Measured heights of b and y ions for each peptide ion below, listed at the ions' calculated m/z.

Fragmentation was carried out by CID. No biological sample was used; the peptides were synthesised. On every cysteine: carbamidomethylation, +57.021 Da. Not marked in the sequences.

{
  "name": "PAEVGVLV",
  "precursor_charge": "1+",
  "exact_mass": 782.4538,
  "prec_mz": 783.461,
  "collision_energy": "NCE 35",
  "peak_list": {"666.3821": [100, "b7"], "553.2980": [98, "b6"], "397.2082": [23, "b4"], "454.2296": [20, "b5"], "298.1397": [18, "b3"], "486.3286": [8, "y5"], "615.3712": [3, "y6"]}
}

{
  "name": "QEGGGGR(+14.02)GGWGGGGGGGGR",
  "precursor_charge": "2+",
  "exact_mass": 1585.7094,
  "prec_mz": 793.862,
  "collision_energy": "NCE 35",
  "peak_list": {"665.3114": [100, "y17^2+"], "931.4129": [27, "y12"], "631.2906": [12, "y9"], "656.3110": [11, "b7"], "874.3914": [6, "y11"], "574.2692": [5, "y8"], "729.8327": [5, "y18^2+"], "770.3540": [5, "b9"], "817.3700": [5, "y10"], "1412.6050": [5, "b18"], "706.8062": [4, "b18^2+"], "460.2263": [3, "y6"], "517.2477": [3, "y7"], "579.7792": [3, "y14^2+"], "621.2739": [3, "b15^2+"], "636.8007": [3, "y16^2+"], "956.4333": [3, "b10"], "1127.4977": [3, "b13"], "403.2048": [2, "y5"], "551.2685": [2, "y13^2+"], "649.7847": [2, "b16^2+"], "1013.4548": [2, "b11"], "1070.4762": [2, "b12"], "1184.5192": [2, "b14"], "1241.5406": [2, "b15"], "1298.5621": [2, "b16"], "346.1833": [1, "y4"], "564.2525": [1, "b13^2+"]}
}

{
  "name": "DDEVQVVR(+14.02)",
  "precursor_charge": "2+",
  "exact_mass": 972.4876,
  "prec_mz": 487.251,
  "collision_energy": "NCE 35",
  "peak_list": {"515.3300": [100, "y4"], "459.1722": [66, "b4"], "614.3984": [38, "y5"], "360.1038": [33, "b3"], "387.2714": [31, "y3"], "288.2030": [27, "y2"], "785.3676": [24, "b7"], "686.2991": [21, "b6"], "189.1346": [18, "y1"], "231.0612": [16, "b2"], "743.4410": [16, "y6"], "587.2308": [13, "b5"], "372.2242": [7, "y6^2+"], "307.7029": [2, "y5^2+"], "429.7376": [2, "y7^2+"]}
}

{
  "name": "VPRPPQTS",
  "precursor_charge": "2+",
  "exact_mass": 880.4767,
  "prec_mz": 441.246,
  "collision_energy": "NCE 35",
  "peak_list": {"432.2089": [100, "y4"], "388.7243": [52, "b7^2+"], "391.7114": [51, "y7^2+"], "675.3937": [32, "b6"], "529.2617": [16, "y5"], "207.0975": [14, "y2"], "338.2005": [13, "b6^2+"], "353.2296": [12, "b3"], "782.4155": [9, "y7"], "685.3628": [6, "y6"], "197.1284": [4, "b2"], "343.1850": [4, "y6^2+"], "335.1561": [3, "y3"], "776.4413": [3, "b7"]}
}

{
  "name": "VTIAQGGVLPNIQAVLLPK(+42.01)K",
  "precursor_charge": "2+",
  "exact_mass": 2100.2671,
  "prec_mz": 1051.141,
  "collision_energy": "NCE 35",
  "peak_list": {"1262.7831": [100, "y11"], "1375.8672": [53, "y12"], "414.2711": [34, "y3"], "1688.0105": [29, "b17"], "839.4985": [16, "b9"], "1588.9785": [13, "y15"], "1574.9265": [11, "b16"], "527.3552": [10, "y4"], "726.4145": [9, "b8"], "640.4392": [8, "y5"], "1531.9570": [7, "y14"], "894.5407": [6, "y17^2+"], "1461.8424": [6, "b15"], "938.6033": [5, "y8"], "1474.9355": [5, "y13"], "859.0222": [4, "y16^2+"], "936.5513": [4, "b10"], "1163.6783": [4, "b12"], "810.5447": [3, "y7"], "951.0828": [3, "y18^2+"], "513.3031": [2, "b5"], "627.3461": [2, "b7"], "739.5076": [2, "y6"], "794.9929": [2, "y15^2+"], "978.0880": [2, "b19^2+"], "1165.7303": [2, "y10"], "1291.7368": [2, "b13"], "1362.7739": [2, "b14"], "1717.0371": [2, "y16"]}
}

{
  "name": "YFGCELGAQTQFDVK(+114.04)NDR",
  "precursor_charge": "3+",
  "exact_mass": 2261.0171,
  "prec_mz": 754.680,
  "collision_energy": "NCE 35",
  "peak_list": {"976.4500": [100, "y16^2+"], "803.4026": [36, "y13^2+"], "745.3951": [28, "y5"], "1007.4905": [22, "y7"], "718.3499": [19, "y11^2+"], "646.3267": [17, "y4"], "618.8020": [16, "y9^2+"], "860.4221": [16, "y6"], "867.9239": [14, "y14^2+"], "311.1390": [12, "b2"], "746.8606": [10, "y12^2+"], "770.3178": [10, "b6"], "404.1888": [9, "y3"], "657.2337": [9, "b5"], "682.8313": [9, "y10^2+"], "1049.9841": [8, "y17^2+"], "504.2489": [7, "y7^2+"], "947.9392": [7, "y15^2+"], "898.3763": [6, "b8"], "1026.4349": [6, "b9"], "1044.4600": [6, "b17^2+"], "373.2012": [5, "y5^2+"], "528.1911": [5, "b4"], "1135.5491": [5, "y8"], "1236.5967": [5, "y9"], "290.1459": [3, "y2"], "368.1605": [3, "b3"], "568.2782": [3, "y8^2+"], "827.3392": [3, "b7"], "323.6670": [2, "y4^2+"], "430.7147": [2, "y6^2+"], "929.9250": [2, "b15^2+"], "986.9465": [2, "b16^2+"], "1255.5413": [2, "b11"], "1517.6366": [2, "b13"], "1127.4827": [1, "b10"], "1402.6096": [1, "b12"], "1492.7139": [1, "y12"]}
}

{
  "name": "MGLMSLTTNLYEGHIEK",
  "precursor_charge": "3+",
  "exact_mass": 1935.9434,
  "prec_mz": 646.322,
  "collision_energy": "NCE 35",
  "peak_list": {"903.4587": [100, "y16^2+"], "818.4060": [93, "y14^2+"], "752.8857": [91, "y13^2+"], "875.4258": [39, "y7"], "709.3698": [21, "y12^2+"], "302.1533": [19, "b3"], "583.3198": [9, "y5"], "712.3624": [6, "y6"], "433.1938": [5, "b4"], "602.3038": [5, "y10^2+"], "895.9262": [5, "b16^2+"], "633.3099": [4, "b6"], "189.0692": [3, "b2"], "520.2258": [3, "b5"], "551.7800": [3, "y9^2+"], "652.8277": [3, "y11^2+"], "276.1554": [2, "y2"], "389.2395": [2, "y3"], "734.3575": [2, "b7"], "774.8629": [2, "b14^2+"], "831.4049": [2, "b15^2+"], "949.4482": [2, "b9"], "988.5098": [2, "y8"], "1062.5322": [2, "b10"], "1102.5527": [2, "y9"], "438.2165": [1, "y7^2+"], "494.7585": [1, "y8^2+"]}
}

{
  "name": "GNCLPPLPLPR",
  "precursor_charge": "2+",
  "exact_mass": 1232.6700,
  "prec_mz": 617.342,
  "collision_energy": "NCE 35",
  "peak_list": {"789.4981": [100, "y7"], "445.1864": [27, "b4"], "482.3085": [21, "y4"], "752.3760": [17, "b7"], "332.1023": [14, "b3"], "395.2527": [9, "y7^2+"], "902.5822": [6, "y8"], "962.5128": [6, "b9"], "272.1717": [5, "y2"], "531.8101": [4, "y9^2+"], "692.4454": [4, "y6"], "542.2391": [2, "b5"]}
}

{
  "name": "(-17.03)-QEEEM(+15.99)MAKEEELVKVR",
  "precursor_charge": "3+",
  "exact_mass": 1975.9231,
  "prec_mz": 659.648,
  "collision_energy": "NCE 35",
  "peak_list": {"501.3507": [100, "y4"], "402.2823": [56, "y3"], "600.8510": [56, "y10^2+"], "614.4348": [54, "y5"], "739.8889": [43, "y12^2+"], "743.4774": [36, "y6"], "565.3324": [31, "y9^2+"], "646.2025": [30, "b5"], "372.2423": [23, "y6^2+"], "241.0819": [20, "b2"], "804.4102": [20, "y13^2+"], "666.3712": [19, "y11^2+"], "848.2801": [18, "b7"], "872.5200": [18, "y7"], "307.7210": [17, "y5^2+"], "274.1874": [14, "y2"], "777.2430": [14, "b6"], "1001.5626": [14, "y8"], "370.1245": [13, "b3"], "436.7636": [13, "y7^2+"], "1105.4176": [13, "b9"], "1363.5028": [13, "b11"], "1234.4602": [12, "b10"], "868.9315": [11, "y14^2+"], "499.1671": [10, "b4"], "553.2125": [9, "b9^2+"], "617.7338": [8, "b10^2+"], "251.1790": [6, "y4^2+"], "682.2551": [6, "b11^2+"], "488.6912": [4, "b8^2+"], "901.9130": [4, "b15^2+"], "788.3313": [3, "b13^2+"], "976.3751": [3, "b8"], "1476.5869": [3, "b12"], "201.6448": [2, "y3^2+"], "1575.6553": [2, "b13"], "852.3788": [1, "b14^2+"], "933.4528": [1, "y15^2+"], "1129.6576": [1, "y9"]}
}

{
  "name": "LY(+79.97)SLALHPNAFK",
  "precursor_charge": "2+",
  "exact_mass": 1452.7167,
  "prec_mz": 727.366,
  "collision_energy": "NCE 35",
  "peak_list": {"576.3140": [100, "y5"], "713.3729": [83, "y6"], "878.4172": [72, "b7"], "897.4941": [52, "y8"], "826.4570": [45, "y7"], "1097.6102": [29, "y10"], "357.1210": [26, "b2"], "444.1530": [19, "b3"], "1307.6184": [16, "b11"], "628.2742": [15, "b5"], "1010.5782": [13, "y9"], "1160.5499": [12, "b10"], "549.3087": [11, "y10^2+"], "670.8235": [11, "y11^2+"], "741.3583": [10, "b6"], "557.2371": [9, "b4"], "479.2613": [8, "y4"], "294.1812": [6, "y2"], "1089.5128": [5, "b9"], "365.2183": [4, "y3"], "580.7786": [4, "b10^2+"], "654.3129": [3, "b11^2+"], "449.2507": [2, "y8^2+"], "975.4700": [2, "b8"], "488.2386": [1, "b8^2+"], "505.7927": [1, "y9^2+"]}
}

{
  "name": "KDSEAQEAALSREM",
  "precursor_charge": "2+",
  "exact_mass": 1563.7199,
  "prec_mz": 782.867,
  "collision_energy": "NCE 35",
  "peak_list": {"708.3417": [100, "b13^2+"], "906.4349": [100, "y8"], "706.3552": [97, "y6"], "522.2341": [88, "y4"], "635.3181": [87, "y5"], "1105.5306": [87, "y10"], "1034.4935": [83, "y9"], "1321.6052": [71, "y12"], "1436.6322": [66, "y13"], "1043.5004": [52, "b10"], "777.3923": [49, "y7"], "643.8204": [44, "b12^2+"], "930.4163": [36, "b9"], "859.3792": [29, "b8"], "435.2020": [21, "y3"], "1234.5732": [19, "y11"], "659.2995": [17, "b6"], "718.8198": [15, "y13^2+"], "244.1292": [14, "b2"], "1130.5323": [13, "b11"], "531.2409": [11, "b5"], "460.2038": [9, "b4"], "788.3421": [7, "b7"], "617.7902": [6, "y11^2+"], "331.1612": [3, "b3"], "553.2690": [3, "y10^2+"], "565.7698": [3, "b11^2+"], "1286.6335": [3, "b12"], "389.1998": [2, "y7^2+"], "394.6747": [2, "b7^2+"], "465.7118": [2, "b9^2+"], "517.7504": [2, "y9^2+"], "661.3063": [2, "y12^2+"], "279.1009": [1, "y2"], "453.7211": [1, "y8^2+"]}
}

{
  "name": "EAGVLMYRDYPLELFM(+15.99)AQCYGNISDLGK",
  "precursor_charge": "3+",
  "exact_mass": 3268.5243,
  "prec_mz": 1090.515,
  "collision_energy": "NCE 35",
  "peak_list": {"1533.7059": [100, "b26^2+"], "1376.1344": [91, "b23^2+"], "1072.5132": [83, "b18^2+"], "1126.5198": [66, "y10"], "803.4258": [60, "y8"], "1036.4950": [53, "y18^2+"], "966.4891": [52, "y9"], "1234.0602": [45, "b20^2+"], "1198.5562": [43, "b10"], "1152.5286": [40, "b19^2+"], "519.2773": [36, "y5"], "972.9653": [36, "b16^2+"], "1008.4839": [33, "b17^2+"], "1325.6155": [33, "y12"], "1254.5784": [32, "y11"], "1319.5924": [29, "b22^2+"], "1562.2167": [28, "b27^2+"], "1472.6509": [26, "y13"], "825.9135": [25, "b14^2+"], "746.4043": [24, "y7"], "810.3633": [18, "y14^2+"], "1408.6930": [17, "b12"], "1419.6504": [15, "b24^2+"], "1457.1846": [15, "y24^2+"], "632.3614": [14, "y6"], "1537.7356": [14, "b13"], "1650.8196": [14, "b14"], "769.3714": [13, "b13^2+"], "1477.1639": [12, "b25^2+"], "1619.7192": [12, "y14"], "432.2453": [11, "y4"], "736.8290": [11, "y13^2+"], "920.4658": [11, "b8"], "1400.6426": [11, "y23^2+"], "899.4476": [10, "b15^2+"], "1118.0266": [10, "y19^2+"], "1797.8881": [10, "b15"], "1035.4928": [9, "b9"], "1253.5907": [9, "y21^2+"], "1175.5402": [8, "y20^2+"], "866.9053": [6, "y15^2+"], "931.4266": [6, "y16^2+"], "1262.5709": [5, "b21^2+"], "1732.8033": [5, "y15"], "317.2183": [4, "y3"], "627.7928": [4, "y11^2+"], "1335.1223": [3, "y22^2+"], "1506.7189": [3, "y25^2+"], "1944.9235": [3, "b16"], "357.1768": [2, "b4"], "563.7635": [2, "y10^2+"], "599.7817": [2, "b10^2+"], "601.3014": [2, "b6"], "648.3081": [2, "b11^2+"], "704.8501": [2, "b12^2+"], "1295.6089": [2, "b11"], "373.7058": [1, "y7^2+"], "764.3647": [1, "b7"], "1974.9299": [1, "y17"]}
}

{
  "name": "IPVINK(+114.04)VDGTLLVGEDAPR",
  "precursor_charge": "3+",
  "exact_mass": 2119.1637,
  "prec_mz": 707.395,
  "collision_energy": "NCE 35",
  "peak_list": {"644.2998": [100, "y6"], "743.3682": [52, "y7"], "689.4086": [51, "b12^2+"], "856.4523": [30, "y8"], "738.9429": [25, "b13^2+"], "587.2784": [19, "y5"], "632.8666": [18, "b11^2+"], "889.4883": [13, "b16^2+"], "272.1717": [12, "y2"], "767.4536": [9, "b14^2+"], "878.5458": [9, "b7"], "343.2088": [8, "y3"], "458.2358": [8, "y4"], "537.3395": [8, "b5"], "969.5364": [8, "y9"], "576.3246": [7, "b10^2+"], "671.3541": [7, "y13^2+"], "955.5207": [7, "y17^2+"], "310.2125": [6, "b3"], "925.0069": [6, "b17^2+"], "428.7298": [5, "y8^2+"], "525.8007": [5, "b9^2+"], "831.9749": [5, "b15^2+"], "849.4445": [5, "y15^2+"], "993.5728": [5, "b8"], "423.2966": [4, "b4"], "621.8199": [4, "y12^2+"], "779.4774": [4, "b6"], "905.9865": [4, "y16^2+"], "1004.0471": [4, "y18^2+"], "322.6536": [3, "y6^2+"], "372.1878": [3, "y7^2+"], "485.2718": [3, "y9^2+"], "497.2900": [3, "b8^2+"], "564.3064": [3, "y11^2+"], "792.4230": [2, "y14^2+"], "973.5333": [2, "b18^2+"], "1050.5942": [2, "b9"], "1151.6418": [2, "b10"], "1264.7260": [2, "b11"], "211.1441": [1, "b2"], "390.2423": [1, "b6^2+"], "535.7957": [1, "y10^2+"], "1070.5841": [1, "y10"], "1127.6055": [1, "y11"], "1377.8101": [1, "b12"]}
}